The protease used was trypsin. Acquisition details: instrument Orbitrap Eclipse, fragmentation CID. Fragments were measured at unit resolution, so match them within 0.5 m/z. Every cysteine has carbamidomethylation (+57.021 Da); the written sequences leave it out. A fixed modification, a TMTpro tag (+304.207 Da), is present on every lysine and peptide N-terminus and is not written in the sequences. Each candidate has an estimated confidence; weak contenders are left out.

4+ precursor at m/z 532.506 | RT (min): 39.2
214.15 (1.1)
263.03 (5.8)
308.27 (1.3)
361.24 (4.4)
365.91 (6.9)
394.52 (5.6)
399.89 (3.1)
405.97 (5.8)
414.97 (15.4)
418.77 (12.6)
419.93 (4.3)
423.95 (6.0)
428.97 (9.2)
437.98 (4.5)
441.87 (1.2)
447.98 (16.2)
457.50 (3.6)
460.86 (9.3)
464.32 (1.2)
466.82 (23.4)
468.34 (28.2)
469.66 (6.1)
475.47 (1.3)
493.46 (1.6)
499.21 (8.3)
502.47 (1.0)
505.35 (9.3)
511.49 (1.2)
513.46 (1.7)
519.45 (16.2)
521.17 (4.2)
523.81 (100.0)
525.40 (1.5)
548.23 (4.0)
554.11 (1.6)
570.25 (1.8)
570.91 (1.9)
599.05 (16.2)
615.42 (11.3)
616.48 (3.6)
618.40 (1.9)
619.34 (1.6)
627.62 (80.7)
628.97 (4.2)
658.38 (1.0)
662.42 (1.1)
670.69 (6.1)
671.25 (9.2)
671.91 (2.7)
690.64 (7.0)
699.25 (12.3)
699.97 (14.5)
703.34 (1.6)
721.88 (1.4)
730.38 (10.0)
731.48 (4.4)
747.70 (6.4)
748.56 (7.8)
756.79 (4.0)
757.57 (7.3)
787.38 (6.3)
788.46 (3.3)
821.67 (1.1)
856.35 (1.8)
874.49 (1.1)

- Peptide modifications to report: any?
  No, there is none to report.

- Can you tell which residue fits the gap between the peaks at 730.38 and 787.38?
  Between the peaks lies a gap of 57.00, matching glycine (G), for which the residue mass is 57.02.

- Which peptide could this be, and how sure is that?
  * YFDGSGGNNHAVEHYR (confidence 99%)

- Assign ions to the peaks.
  418.77: y11 3+ | 466.82: y13 3+ | 468.34: b1 | 599.05: y10 2+ | 615.42: b2 | 616.48: b2 isotope | 627.62: y11 2+ | 671.25: y12 2+ | 699.25: y13 2+ | 730.38: b3 | 731.48: b3 isotope | 756.79: y14 2+ | 787.38: b4 | 788.46: b4 isotope

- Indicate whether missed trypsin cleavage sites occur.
  Zero missed sites.

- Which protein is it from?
  Ubiquitin carboxyl-terminal hydrolase 5 (Usp5, P56399), residues 223 to 238.

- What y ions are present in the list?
  y10, y11, y12, y13 and y14.

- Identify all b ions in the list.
  b1, b2, b3 and b4.